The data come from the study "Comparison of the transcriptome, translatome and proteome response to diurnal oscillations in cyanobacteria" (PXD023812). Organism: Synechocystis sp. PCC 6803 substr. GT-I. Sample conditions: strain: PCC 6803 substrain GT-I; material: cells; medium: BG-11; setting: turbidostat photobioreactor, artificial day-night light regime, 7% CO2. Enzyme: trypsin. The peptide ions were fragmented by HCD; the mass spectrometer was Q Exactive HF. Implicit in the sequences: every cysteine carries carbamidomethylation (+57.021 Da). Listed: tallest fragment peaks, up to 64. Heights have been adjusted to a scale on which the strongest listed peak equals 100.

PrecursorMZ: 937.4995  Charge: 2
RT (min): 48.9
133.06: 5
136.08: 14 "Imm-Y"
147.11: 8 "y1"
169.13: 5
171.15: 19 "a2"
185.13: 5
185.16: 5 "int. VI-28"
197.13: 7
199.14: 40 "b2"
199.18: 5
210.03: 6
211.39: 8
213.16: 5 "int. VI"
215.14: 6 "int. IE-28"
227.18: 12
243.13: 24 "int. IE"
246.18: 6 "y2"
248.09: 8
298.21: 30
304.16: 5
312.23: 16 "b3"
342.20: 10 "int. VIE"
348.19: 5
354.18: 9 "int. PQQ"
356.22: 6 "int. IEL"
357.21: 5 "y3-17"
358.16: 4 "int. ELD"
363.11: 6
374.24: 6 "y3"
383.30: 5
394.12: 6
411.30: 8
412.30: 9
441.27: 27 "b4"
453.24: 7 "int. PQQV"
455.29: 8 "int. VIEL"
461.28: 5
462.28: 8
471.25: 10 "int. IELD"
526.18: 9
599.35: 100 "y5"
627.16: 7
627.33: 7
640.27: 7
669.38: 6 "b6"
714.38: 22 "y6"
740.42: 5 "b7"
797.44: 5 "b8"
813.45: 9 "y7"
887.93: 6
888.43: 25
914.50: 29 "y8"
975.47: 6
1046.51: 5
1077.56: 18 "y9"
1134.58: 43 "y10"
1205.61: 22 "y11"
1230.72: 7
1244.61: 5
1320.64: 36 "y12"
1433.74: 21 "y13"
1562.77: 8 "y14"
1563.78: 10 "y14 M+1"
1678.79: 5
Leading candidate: VVIELDAGYTVDPQQVK (0.99)
Formula: C84H136N20O28; Theoretical neutral mass: 1872.9833 Da; Matched intensity: 71%; Backbone bonds with an ion: 14 of 16; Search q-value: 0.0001; From protein: N-acetylmuramoyl-L-alanine amidase (amiA, P73736); Protein's organism: Synechocystis sp.; Neutral mass: 1872.984 Da; Residues whose order the peaks leave open: P13-Q14